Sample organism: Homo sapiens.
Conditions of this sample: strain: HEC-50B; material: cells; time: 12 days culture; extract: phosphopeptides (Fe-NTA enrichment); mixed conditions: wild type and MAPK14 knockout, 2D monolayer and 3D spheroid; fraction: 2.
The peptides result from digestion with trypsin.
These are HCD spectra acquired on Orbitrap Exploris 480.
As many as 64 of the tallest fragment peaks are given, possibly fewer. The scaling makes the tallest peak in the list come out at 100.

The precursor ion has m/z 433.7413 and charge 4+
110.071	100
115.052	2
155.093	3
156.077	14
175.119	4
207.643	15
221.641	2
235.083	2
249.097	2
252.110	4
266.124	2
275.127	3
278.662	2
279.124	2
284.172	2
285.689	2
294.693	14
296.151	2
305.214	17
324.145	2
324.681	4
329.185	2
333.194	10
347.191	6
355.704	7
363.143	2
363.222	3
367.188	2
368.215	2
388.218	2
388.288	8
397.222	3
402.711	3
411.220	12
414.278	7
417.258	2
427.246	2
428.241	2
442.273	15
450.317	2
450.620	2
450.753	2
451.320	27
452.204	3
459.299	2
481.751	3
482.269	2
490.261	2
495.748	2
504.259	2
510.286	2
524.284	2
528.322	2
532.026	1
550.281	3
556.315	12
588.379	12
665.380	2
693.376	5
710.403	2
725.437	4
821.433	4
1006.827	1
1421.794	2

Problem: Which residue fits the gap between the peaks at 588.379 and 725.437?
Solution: Here the gap is 137.058, a match for histidine (H) with its residue mass of 137.059.

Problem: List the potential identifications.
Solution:
- (tmtpro)-HNHQWHHK(tmtpro) - 99%

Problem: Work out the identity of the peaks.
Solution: 110.071 -> imm(H), 221.641 -> b1++, 252.110 -> internal NH, 266.124 -> internal HQ, 275.127 -> internal HH, 278.662 -> b2++, 294.693 -> y2++, 296.151 -> internal WH-CO, 305.214 -> cleaved tag, 324.145 -> internal WH, 347.191 -> b3++, 363.222 -> y3++, 402.711 -> b4-NH3++, 411.220 -> b4++, 414.278 -> a1, 442.273 -> b1, 451.320 -> y1, 452.204 -> internal HQW, 495.748 -> b5-NH3++, 504.259 -> b5++, 528.322 -> a2, 556.315 -> b2, 588.379 -> y2, 665.380 -> a3, 693.376 -> b3, 725.437 -> y3, 821.433 -> b4

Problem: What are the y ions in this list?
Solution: y1, y2 and y3.

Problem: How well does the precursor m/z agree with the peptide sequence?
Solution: Error in ppm: -0.1 (calculated m/z 433.7413).

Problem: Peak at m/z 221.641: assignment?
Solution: Peak m/z 221.641 -> b1++: the first residue (H), charge 2+.